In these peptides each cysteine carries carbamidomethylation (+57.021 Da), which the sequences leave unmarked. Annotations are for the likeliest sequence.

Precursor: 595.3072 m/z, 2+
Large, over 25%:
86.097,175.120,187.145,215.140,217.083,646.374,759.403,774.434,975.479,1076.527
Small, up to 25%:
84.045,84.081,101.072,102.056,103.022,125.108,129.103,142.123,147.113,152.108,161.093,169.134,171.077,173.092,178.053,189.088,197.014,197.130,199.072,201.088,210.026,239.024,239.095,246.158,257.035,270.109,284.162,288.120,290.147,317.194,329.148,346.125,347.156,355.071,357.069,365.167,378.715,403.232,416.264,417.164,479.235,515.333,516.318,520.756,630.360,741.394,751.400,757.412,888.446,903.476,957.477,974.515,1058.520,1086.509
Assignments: [(175.120, "y1 +R"), (290.147, "y2 +D"), (403.232, "y3 +I"), (516.318, "y4 +L"), (630.360, "y5 +N"), (759.403, "y6 +E"), (888.446, "y7 +E"), (975.479, "y8 +S"), (1076.527, "y9 +T"), (215.140, "b2 +LT"), (741.394, "y6-H2O"), (957.477, "y8-H2O"), (479.235, "y8-H2O++"), (1058.520, "y9-H2O"), (197.130, "b2-H2O"), (284.162, "b3-H2O"), (187.145, "a2"), (161.093, "int(TS-CO)"), (171.077, "int(TS-H2O)"), (189.088, "int(TS)"), (346.125, "int(SEE)"), (84.045, "imm(E-H2O)"), (86.097, "imm(L/I)"), (102.056, "imm(E)")]
Possible identities:
1) LTSEENLIDR | near certain
PTMs: none; Formula: C49H84N14O20; Theoretical neutral mass: 1188.5986 Da; Mass error: +1.0 ppm; Share of listed intensity explained: 56%; Observed mass: 1188.600 Da; Order not shown by the fragments: none
Probable co-eluting peptide: TDAEQMVVAAR, charge 2, m/z 595.79; its peaks: b2 217.083, y2 246.158, b3 288.120, y3 317.194, y4 416.264, b4 417.164, y5 515.333, y6 646.374, y7 774.434, y8 903.476, y9 974.515

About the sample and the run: Protease: trypsin. MS/MS acquired on Q Exactive.